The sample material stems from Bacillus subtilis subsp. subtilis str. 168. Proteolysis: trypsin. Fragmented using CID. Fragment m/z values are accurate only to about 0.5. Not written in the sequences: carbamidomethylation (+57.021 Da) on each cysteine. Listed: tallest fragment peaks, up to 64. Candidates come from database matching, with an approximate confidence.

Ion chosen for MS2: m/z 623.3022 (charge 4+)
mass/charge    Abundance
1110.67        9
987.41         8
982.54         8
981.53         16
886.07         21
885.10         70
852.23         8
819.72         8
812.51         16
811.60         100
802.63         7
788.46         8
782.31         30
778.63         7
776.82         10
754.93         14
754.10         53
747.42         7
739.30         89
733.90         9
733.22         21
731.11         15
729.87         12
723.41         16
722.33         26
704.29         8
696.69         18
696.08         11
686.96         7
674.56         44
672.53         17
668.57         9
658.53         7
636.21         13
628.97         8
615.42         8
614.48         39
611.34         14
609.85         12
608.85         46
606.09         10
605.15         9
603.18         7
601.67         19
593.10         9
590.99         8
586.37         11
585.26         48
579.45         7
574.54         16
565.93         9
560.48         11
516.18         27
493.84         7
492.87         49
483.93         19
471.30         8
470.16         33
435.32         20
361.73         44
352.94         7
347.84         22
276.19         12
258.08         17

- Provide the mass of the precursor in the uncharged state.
  Neutral mass: 2489.180 Da; formula: (m/z − 1.00728) × 4.

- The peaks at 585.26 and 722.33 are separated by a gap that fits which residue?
  The residue matching the gap of 137.07 is histidine (H), residue mass 137.06.

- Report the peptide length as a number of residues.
  Its length is 20 residues.

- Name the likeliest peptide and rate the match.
  RAIEDHFDYSPELERNLEEK
Reliability: 99%
Competing matches: n/a

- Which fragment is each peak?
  {"y2-18": 258.08, "y2": 276.19, "b6^2": 361.73, "b7^2": 435.32, "b4": 470.16, "b4 isotope": 471.30, "b8^2": 492.87, "b9^2": 574.54, "b5": 585.26, "b5 isotope": 586.37, "b10-18^2": 608.85, "y10^2": 628.97, "y15^3": 636.21, "b16^3": 658.53, "y11^2": 672.53, "y16^3": 674.56, "b17^3": 696.08, "b6-18": 704.29, "b6": 722.33, "b12^2": 731.11, "b18^3": 739.30, "y12^2": 754.10, "b19^3": 782.31, "y6": 788.46, "y13^2": 811.60, "y14^2": 885.10, "b16^2": 987.41}

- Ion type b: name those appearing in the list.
  b4, b5, b6, b7, b8, b9, b12, b16, b17, b18 and b19.